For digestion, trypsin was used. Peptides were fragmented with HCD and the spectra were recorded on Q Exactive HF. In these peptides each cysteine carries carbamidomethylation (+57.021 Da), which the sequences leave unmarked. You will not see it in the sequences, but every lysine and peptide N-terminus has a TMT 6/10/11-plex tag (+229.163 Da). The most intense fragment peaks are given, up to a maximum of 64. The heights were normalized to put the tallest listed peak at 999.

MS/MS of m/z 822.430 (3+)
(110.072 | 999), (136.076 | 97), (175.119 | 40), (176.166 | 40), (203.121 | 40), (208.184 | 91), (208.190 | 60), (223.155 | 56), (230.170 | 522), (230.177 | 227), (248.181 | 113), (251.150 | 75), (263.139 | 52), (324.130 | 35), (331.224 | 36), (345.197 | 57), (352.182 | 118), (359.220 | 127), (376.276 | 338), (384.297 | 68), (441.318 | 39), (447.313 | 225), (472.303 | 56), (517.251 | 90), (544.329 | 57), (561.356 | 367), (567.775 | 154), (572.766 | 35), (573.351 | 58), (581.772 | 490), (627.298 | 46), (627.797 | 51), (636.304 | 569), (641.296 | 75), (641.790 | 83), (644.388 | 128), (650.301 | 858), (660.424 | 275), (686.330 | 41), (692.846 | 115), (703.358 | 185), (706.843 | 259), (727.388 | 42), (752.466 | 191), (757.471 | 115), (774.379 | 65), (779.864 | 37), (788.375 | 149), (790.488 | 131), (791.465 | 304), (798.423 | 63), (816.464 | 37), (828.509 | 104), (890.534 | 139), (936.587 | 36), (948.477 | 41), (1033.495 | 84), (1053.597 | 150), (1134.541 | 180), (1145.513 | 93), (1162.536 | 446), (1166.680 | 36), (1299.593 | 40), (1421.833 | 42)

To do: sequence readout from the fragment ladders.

With a charge of 3+, the precursor at m/z 822.430 amounts to 2464.268 Da as a neutral molecule.

From a start of water plus a proton (19.018), the y ions read from the C-terminal end:
y1 376.276: +357.258 = K(+229.16)
y2 447.313: +71.037 = A
y3 561.356: +114.043 = N
y4 660.424: +99.068 = V
y5 791.465: +131.041 = M
y6 890.534: +99.069 = V
y7 1053.597: +163.063 = Y
y8 1166.680: +113.083 = L/I
Intact peptide (MH+) less the final y ion: 1298.60 = a gap that this step does not resolve

b series, reading in from the N-terminus, initial value a proton (1.007):
b1 345.197: +344.190 = D with the terminal +229.16
b? 703.358: +358.161 = a gap that this step does not resolve
b? 1033.495: +330.137 = a gap that this step does not resolve
b? 1162.536: +129.041 = E
b? 1299.593: +137.057 = H

Putting the steps together: D[358.161 Da][330.137 Da]EHLYVMVNAK. This is not a full sequence. Each L may be isoleucine.

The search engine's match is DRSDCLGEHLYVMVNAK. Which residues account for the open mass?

Gap 358.161 -> RSD (358.160)
Gap 330.137 -> C[+57.0215]LG (330.136)
Calculated mass 2464.261 Da; observed 2464.268 Da.

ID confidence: almost certain, 99%
Marked peaks: y1 = 376.276 | y2 = 447.313 | y3 = 561.356 | y4 = 660.424 | y5 = 791.465 | y6 = 890.534 | y7 = 1053.597 | y8 = 1166.680 | b1 = 345.197 | b2(2+) = 251.150 | b4 = 703.358 | b4(2+) = 352.182 | b7 = 1033.495 | b7(2+) = 517.251 | b8 = 1162.536 | b8(2+) = 581.772 | b9 = 1299.593 | b9(2+) = 650.301 | b10(2+) = 706.843 | b11(2+) = 788.375 | y3-NH3 = 544.329 | b4-NH3 = 686.330 | b8-NH3 = 1145.513 | b8-H2O(2+) = 572.766 | b9-H2O(2+) = 641.296 | b9-NH3(2+) = 641.790 | b11-NH3(2+) = 779.864 | a8 = 1134.541 | internal YV = 263.139 | internal GEH = 324.130 | immonium H = 110.072 | immonium Y = 136.076 | tag ion = 230.170